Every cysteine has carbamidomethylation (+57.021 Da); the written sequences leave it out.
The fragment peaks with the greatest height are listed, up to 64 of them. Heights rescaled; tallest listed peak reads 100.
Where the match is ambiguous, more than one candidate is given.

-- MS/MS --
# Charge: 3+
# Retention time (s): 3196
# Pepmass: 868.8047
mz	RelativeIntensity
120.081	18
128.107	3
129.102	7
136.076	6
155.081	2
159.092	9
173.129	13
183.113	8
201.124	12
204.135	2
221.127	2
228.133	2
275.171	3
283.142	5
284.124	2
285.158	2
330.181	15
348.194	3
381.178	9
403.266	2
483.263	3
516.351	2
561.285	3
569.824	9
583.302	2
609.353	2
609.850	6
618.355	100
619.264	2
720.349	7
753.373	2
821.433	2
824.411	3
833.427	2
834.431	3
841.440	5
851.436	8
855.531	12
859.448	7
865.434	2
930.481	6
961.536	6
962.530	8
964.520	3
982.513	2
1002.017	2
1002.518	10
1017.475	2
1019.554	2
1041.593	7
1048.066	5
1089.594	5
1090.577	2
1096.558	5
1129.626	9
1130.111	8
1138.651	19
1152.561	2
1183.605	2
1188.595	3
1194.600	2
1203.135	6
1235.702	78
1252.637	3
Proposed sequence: VTFYGSTLLNSSVPPGEPLEIKGAK (prob. 0.99)
Modified residues: none | Elemental formula: C119H190N28O37 | Share of listed intensity explained: 70% | Bond coverage: 12 of 24 | Taxon: Homo sapiens | Precursor neutral mass: 2603.392 Da | Residues the ladder does not order: V1-T2, Y4-L9, S12-V13, G16-E17, P18-E20, G23-K25
Annotation: imm(F) at 120.081; y1-18 at 129.102; imm(Y) at 136.076; int. PG at 155.081; a2 at 173.129; b2-18 at 183.113; b2 at 201.124; int. LN at 228.133; y3 at 275.171; int. PGE at 284.124; b3-18 at 330.181; b3 at 348.194; int. PPGE at 381.178; y4 at 403.266; y5 at 516.351; y11^2+ at 569.824; y12-18^2+ at 609.353; y12^2+ at 618.355; b8-18 at 851.436; y8 at 855.531; b9-18 at 964.520; b9 at 982.513; y10 at 1041.593; b10 at 1096.558; y11 at 1138.651; b11 at 1183.605; y12 at 1235.702; b12-18 at 1252.637

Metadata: organism=Homo sapiens. Fragmented using HCD.